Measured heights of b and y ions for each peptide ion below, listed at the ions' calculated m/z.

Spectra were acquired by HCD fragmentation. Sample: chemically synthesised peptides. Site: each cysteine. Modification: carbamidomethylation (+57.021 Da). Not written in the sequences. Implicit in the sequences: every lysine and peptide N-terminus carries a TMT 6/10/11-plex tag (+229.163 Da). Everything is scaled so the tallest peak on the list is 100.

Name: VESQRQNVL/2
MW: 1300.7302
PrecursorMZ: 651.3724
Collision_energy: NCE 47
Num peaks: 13
132.102 7 y1
231.170 20 y2
329.239 69 b1
415.240 30 b5^2+
458.281 100 b2
536.291 9 b7^2+
545.313 69 b3
629.373 13 y5
673.372 55 b4
757.432 7 y6
829.473 8 b5
844.464 23 y7
973.506 12 y8

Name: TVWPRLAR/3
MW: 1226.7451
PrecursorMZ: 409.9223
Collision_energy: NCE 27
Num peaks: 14
175.119 40 y1
180.124 1 y3^2+
246.156 7 y2
306.701 11 y5^2+
331.218 13 b1
359.240 20 y3
399.740 7 y6^2+
430.286 100 b2
435.263 21 b5^2+
449.275 11 y7^2+
491.805 5 b6^2+
527.324 23 b7^2+
612.394 2 y5
616.366 16 b3

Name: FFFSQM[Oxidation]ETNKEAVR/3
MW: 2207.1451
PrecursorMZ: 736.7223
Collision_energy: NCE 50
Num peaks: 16
175.119 75 y1
274.187 7 y2
345.224 29 y3
377.239 100 b1
473.288 11 y6^2+
474.267 9 y4
523.811 2 y7^2+
524.307 80 b2
588.333 1 y8^2+
671.375 40 b3
758.407 20 b4
886.466 11 b5
945.568 3 y6
1017.524 1 b13^2+
1046.616 4 y7
1175.658 2 y8

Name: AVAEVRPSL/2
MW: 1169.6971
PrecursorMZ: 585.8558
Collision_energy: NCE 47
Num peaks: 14
132.102 4 y1
219.134 21 y2
301.207 78 b1
316.187 47 y3
400.276 69 b2
428.266 11 b6^2+
471.313 70 b3
476.793 1 b7^2+
520.309 2 b8^2+
571.356 29 y5
600.355 100 b4
699.424 15 b5
771.436 5 y7
870.504 5 y8

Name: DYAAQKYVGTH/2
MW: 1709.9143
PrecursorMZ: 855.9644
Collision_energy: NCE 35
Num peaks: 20
156.077 100 y1
257.124 8 y2
314.146 21 y3
345.197 48 b1
413.214 6 y4
508.260 18 b2
568.329 24 b6^2+
576.278 5 y5
579.298 21 b3
649.861 40 b7^2+
650.335 21 b4
699.395 40 b8^2+
727.906 32 b9^2+
778.430 37 b10^2+
933.536 6 y6
1061.594 5 y7
1135.651 9 b6
1298.714 6 b7
1366.732 9 y10
1397.783 5 b8

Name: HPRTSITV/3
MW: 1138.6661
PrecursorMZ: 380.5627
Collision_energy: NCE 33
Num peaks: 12
110.071 4 imm(H)
118.086 39 y1
184.118 5 b1^2+
219.134 19 y2
310.695 10 b3^2+
361.219 4 b4^2+
367.229 19 b1
404.735 100 b5^2+
461.277 56 b6^2+
511.801 22 b7^2+
808.463 6 b5
921.547 2 b6

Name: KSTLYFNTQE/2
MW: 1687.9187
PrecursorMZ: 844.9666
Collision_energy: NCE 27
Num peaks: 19
148.060 1 y1
276.119 19 y2
377.167 15 y3
491.210 9 y4
526.331 56 b5^2+
587.428 10 b1
599.865 50 b6^2+
638.278 5 y5
656.887 100 b7^2+
674.460 5 b2
707.411 93 b8^2+
771.440 96 b9^2+
775.508 8 b3
801.341 2 y6
888.592 25 b4
1051.655 32 b5
1198.724 21 b6
1312.767 21 b7
1413.814 8 b8

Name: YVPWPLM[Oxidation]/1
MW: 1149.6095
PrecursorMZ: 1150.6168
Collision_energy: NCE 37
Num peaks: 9
166.053 12 y1
279.137 10 y2
376.190 27 y3
393.234 100 b1
492.302 86 b2
562.269 3 y4
589.355 9 b3
659.322 2 y5
775.434 13 b4

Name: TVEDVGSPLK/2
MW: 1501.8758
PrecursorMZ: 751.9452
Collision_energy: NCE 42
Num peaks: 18
331.218 64 b1
376.276 62 y1
430.286 30 b2
489.360 8 y2
559.329 22 b3
586.413 57 y3
673.445 11 y4
674.356 100 b4
730.466 18 y5
773.424 13 b5
829.534 11 y6
830.446 17 b6
917.478 11 b7
944.561 4 y7
1014.531 1 b8
1073.604 3 y8
1127.615 2 b9
1172.672 2 y9